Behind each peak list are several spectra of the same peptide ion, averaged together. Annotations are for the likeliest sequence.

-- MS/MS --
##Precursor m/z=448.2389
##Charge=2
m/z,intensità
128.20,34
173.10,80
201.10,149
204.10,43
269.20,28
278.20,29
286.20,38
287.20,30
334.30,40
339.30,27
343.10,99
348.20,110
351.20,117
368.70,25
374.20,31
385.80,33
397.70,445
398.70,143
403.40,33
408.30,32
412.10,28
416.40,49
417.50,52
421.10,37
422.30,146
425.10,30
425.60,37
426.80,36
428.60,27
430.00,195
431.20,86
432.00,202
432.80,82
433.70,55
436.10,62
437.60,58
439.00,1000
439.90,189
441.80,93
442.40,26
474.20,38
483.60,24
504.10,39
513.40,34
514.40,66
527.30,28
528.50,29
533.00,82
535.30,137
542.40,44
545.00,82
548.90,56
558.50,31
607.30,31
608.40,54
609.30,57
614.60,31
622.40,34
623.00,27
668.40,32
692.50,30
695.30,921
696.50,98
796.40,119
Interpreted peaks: 204.10 y2+; 351.20 y3+; 422.30 y4+; 535.30 y5+; 695.30 y6+; 348.20 y6++; 796.40 y7+; 201.10 b2+; 474.20 b4+; 343.10 b3-H2O+; 527.30 b5-H2O+; 173.10 a2+; 439.00 prec-H2O++
Possible peptides:
1) VTC(+57.02)LAFGK (prob. 0.99)
Monoisotopic mass: 894.4633 Da; Matched intensity: 48%; Bond coverage: 6 of 7; Organism: Schizosaccharomyces pombe

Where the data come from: The sample comes from Schizosaccharomyces pombe. Dissociation method: CID. Low-resolution MS/MS; allow 0.5 m/z on fragment masses.